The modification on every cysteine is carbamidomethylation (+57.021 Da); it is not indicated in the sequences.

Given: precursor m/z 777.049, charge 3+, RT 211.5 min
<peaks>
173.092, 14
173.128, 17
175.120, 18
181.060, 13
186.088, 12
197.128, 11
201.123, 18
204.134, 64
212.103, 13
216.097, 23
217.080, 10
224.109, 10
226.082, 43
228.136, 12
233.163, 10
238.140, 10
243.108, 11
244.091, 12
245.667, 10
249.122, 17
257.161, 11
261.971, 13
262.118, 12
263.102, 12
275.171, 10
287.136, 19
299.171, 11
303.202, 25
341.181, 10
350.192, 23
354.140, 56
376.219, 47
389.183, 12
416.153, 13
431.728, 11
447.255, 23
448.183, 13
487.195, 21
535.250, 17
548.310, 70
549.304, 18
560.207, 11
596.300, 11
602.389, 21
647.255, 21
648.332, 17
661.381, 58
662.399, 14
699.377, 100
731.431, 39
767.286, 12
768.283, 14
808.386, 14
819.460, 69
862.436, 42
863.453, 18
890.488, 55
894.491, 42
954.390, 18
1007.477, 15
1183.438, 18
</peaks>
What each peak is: [(275.17, "y2 +QK"), (376.22, "y3 +T"), (447.26, "y4 +A"), (548.31, "y5 +T"), (661.38, "y6 +I"), (819.46, "y8 +SA"), (890.49, "y9 +A"), (249.12, "b2 +FT"), (535.25, "b5 +SAQ"), (648.33, "b6 +I"), (257.16, "y2-H2O"), (389.18, "b4-H2O"), (287.14, "internal SAQ"), (299.17, "internal QIG"), (448.18, "internal GQFD")]
Top candidate: FTSAQIGQFDESQASAITATQK
Confidence: probable, 90%
Modified residues: none; Monoisotopic mass: 2328.1234 Da; Matched intensity: 32%; Source protein: Otoancorin (TRIADDRAFT_63601, B3RMR4); Protein positions: 793-814; Neutral mass: 2328.125 Da

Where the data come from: The sample under study is from Trichoplax sp. H2. Sample conditions: material: whole animals. Proteins were proteolysed with trypsin. How were the spectra acquired? On Q Exactive, using HCD.